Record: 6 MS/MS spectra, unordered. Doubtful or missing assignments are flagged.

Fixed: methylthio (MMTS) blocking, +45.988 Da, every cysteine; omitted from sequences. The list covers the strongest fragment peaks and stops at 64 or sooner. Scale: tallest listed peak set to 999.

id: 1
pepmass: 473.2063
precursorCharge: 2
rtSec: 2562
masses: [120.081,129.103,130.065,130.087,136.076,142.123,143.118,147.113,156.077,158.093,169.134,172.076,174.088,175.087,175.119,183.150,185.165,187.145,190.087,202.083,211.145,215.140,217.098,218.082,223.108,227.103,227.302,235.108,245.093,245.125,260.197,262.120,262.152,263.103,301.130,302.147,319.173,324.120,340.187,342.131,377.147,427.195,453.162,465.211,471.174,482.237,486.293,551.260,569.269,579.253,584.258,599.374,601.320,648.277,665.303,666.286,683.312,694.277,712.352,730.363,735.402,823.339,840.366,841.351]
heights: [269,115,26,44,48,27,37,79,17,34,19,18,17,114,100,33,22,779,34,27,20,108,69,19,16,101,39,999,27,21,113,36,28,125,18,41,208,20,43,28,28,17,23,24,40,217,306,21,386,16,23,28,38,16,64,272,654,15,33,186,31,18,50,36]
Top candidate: DFNSYGSR, 99%
What each peak is: 120.08 = F immonium, 136.08 = Y immonium, 158.09 = y1-NH3, 174.09 = internal NS-CO, 175.12 = y1, 202.08 = internal NS, 235.11 = a2, 245.09 = b2-H2O, 245.13 = y2-NH3, 262.12 = internal FN, 262.15 = y2, 263.10 = b2, 302.15 = y3-NH3, 319.17 = y3, 377.15 = b3, 465.21 = y4-NH3, 482.24 = y4, 551.26 = y5-H2O, 569.27 = y5, 665.30 = y6-H2O, 666.29 = y6-NH3, 683.31 = y6

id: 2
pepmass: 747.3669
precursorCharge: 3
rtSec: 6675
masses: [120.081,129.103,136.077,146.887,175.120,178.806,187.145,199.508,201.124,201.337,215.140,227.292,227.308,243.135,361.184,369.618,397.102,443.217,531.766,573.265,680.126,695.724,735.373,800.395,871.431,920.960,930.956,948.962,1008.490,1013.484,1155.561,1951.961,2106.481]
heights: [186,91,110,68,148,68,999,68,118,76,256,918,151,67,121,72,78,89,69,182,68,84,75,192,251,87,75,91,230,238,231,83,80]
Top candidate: TIEGELEEALFHAGAVPDADR, 90%
What each peak is: 120.08 = F immonium, 175.12 = y1, 187.15 = a2, 215.14 = b2, 243.14 = internal IE, 361.18 = y3, 443.22 = internal LEEA, 573.27 = y5, 800.40 = y8, 871.43 = y9, 948.96 = y18^2, 1008.49 = y10, 1013.48 = y19^2, 1155.56 = y11

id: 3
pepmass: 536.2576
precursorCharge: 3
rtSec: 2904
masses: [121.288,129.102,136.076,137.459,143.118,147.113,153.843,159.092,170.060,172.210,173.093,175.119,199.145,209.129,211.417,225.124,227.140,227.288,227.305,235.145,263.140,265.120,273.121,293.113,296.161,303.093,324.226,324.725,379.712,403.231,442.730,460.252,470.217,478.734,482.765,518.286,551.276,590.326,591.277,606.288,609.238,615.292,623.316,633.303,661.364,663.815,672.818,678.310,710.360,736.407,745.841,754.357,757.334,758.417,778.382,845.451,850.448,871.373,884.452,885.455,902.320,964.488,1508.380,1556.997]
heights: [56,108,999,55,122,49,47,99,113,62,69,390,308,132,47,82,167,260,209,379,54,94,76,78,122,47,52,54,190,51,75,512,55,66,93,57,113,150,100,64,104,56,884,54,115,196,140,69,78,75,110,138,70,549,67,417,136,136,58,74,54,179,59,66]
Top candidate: VYENHNNIYGIDR, 99%
What each peak is: 136.08 = Y immonium, 175.12 = y1, 235.15 = a2, 263.14 = b2, 265.12 = internal YE-CO, 273.12 = y2-NH3, 293.11 = internal YE, 403.23 = y3, 460.25 = y4, 551.28 = y9^2, 606.29 = y5-NH3, 623.32 = y5, 663.82 = y11-H2O^2, 672.82 = y11^2, 736.41 = y6, 745.84 = y12-NH3^2, 754.36 = y12^2, 757.33 = b6, 850.45 = y7, 871.37 = b7, 964.49 = y8

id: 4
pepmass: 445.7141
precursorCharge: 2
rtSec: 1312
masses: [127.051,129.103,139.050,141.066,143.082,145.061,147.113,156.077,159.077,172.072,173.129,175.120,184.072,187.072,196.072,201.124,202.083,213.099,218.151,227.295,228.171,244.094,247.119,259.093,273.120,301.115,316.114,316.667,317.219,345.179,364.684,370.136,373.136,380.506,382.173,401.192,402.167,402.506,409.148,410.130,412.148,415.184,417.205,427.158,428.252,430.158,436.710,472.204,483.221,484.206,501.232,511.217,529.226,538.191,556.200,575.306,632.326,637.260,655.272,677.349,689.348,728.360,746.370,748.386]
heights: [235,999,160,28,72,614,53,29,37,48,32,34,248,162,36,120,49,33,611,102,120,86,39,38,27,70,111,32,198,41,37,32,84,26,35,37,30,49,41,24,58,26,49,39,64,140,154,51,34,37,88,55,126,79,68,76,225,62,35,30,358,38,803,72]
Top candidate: GSGGGEEVKA, 99%
What each peak is: 127.05 = b2-H2O, 145.06 = b2, 159.08 = internal GE-CO, 172.07 = internal GGG, 184.07 = b3-H2O, 187.07 = internal GE, 201.12 = y2-NH3, 202.08 = b3, 218.15 = y2, 228.17 = internal VK, 244.09 = internal GGE, 259.09 = internal EE, 301.12 = internal GGGE, 316.11 = internal GEE, 316.67 = y6^2, 317.22 = y3, 345.18 = y7^2, 364.68 = y8-H2O^2, 373.14 = internal GGEE, 401.19 = b9^2, 415.18 = internal GEEV, 417.21 = y9^2, 427.16 = b6-H2O, 428.25 = y4-H2O, 436.71 = precursor-H2O^2, 556.20 = b7-H2O, 575.31 = y5, 632.33 = y6, 655.27 = b8-H2O, 689.35 = y7, 728.36 = y8-H2O, 746.37 = y8

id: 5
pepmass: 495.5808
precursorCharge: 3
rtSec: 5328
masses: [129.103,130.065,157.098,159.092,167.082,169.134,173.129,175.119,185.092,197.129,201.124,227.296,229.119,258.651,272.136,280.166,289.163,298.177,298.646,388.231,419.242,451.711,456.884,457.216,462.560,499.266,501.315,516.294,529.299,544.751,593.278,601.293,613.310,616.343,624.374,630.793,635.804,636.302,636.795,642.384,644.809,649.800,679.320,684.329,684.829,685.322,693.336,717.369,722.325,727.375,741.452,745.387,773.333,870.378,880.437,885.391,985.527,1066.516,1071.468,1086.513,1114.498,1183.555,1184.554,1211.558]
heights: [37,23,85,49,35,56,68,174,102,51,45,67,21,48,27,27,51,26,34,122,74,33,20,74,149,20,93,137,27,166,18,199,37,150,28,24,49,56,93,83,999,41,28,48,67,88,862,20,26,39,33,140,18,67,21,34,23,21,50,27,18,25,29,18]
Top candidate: VIPPENLGCPPFR, 75%
What each peak is: 175.12 = y1, 258.65 = y4^2, 419.24 = y3, 462.56 = y12^3, 499.27 = y4-NH3, 516.29 = y4, 636.80 = y11^2, 684.33 = y12-H2O^2, 684.83 = y12-NH3^2, 693.34 = y12^2, 722.33 = y6, 1066.52 = b10

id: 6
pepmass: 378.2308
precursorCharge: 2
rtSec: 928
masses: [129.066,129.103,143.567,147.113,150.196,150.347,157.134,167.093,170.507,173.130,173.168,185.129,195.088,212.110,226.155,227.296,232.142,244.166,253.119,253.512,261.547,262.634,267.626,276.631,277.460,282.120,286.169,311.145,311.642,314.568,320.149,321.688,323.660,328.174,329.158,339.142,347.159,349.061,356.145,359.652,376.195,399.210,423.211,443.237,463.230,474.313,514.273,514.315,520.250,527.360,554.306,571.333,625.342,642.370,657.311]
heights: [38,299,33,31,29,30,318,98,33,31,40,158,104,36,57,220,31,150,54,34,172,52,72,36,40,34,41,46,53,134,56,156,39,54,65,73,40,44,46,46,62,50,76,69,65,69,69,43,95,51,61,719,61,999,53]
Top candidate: IAGNRPK, 98%
What each peak is: 129.07 = internal AG, 129.10 = y1-H2O, 147.11 = y1, 157.13 = a2, 185.13 = b2, 226.16 = y2-H2O, 244.17 = y2, 286.17 = y5^2, 321.69 = y6^2, 328.17 = internal GNR, 399.21 = internal AGNR, 514.32 = y4, 554.31 = y5-NH3, 571.33 = y5, 625.34 = y6-NH3, 642.37 = y6

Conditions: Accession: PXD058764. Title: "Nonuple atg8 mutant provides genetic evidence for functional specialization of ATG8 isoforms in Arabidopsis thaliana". The biological material was derived from Arabidopsis thaliana. Sample conditions: strain: Col-0; material: seedlings, 7-day-old; extract: streptavidin pull-down of biotinylated proteins, on-bead trypsin digest. Proteolysis: trypsin. The instrument was Orbitrap Exploris 480, and the fragmentation method was HCD.